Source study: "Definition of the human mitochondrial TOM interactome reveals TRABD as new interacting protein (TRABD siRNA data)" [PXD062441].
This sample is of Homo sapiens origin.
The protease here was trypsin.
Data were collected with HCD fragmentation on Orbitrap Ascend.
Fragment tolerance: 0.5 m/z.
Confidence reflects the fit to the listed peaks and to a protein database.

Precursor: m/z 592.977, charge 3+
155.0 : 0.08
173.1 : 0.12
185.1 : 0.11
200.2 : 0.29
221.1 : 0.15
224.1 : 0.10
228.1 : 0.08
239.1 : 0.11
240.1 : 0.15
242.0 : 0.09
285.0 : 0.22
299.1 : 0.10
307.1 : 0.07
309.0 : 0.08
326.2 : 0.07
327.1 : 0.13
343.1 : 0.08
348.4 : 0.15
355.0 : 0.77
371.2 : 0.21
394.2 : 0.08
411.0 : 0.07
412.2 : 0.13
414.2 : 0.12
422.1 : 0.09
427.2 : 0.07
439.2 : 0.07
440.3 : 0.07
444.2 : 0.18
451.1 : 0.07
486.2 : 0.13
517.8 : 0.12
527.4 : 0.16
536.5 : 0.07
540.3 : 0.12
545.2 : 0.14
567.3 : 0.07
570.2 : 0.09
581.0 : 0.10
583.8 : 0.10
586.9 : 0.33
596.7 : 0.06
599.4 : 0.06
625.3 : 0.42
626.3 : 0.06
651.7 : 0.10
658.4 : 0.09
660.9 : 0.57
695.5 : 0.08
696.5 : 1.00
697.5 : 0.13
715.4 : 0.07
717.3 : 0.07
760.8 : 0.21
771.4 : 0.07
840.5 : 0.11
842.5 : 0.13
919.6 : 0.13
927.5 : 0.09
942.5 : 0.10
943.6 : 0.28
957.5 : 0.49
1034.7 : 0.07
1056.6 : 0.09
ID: QQSIAGSADSK[+8.0142]PIDVSR[+10.0083]
Confidence in the match: almost certain, 99%
Alternative assignments: none
Elemental formula: C60[13C]12H123N17[15N]6O28
Explained intensity: 44%
Cleavages seen: 12 of 16
Order not shown by the fragments: S7-A8, S10-K11, V15-S16
Ion assignments:
185.1: y1
371.2: y3
486.2: y4
599.4: y5
696.5: y6
919.6: y8
1034.7: y9
517.8: y9++
596.7: y11++
625.3: y12++
660.9: y13++
717.3: y14++
760.8: y15++
239.1: b2-H2O
240.1: b2-NH3
326.2: b3-H2O
327.1: b3-NH3
439.2: b4-H2O
440.3: b4-NH3
567.3: b6-H2O
581.0: b12-H2O++
586.9: prec-H2O+++
697.5: y6 iso1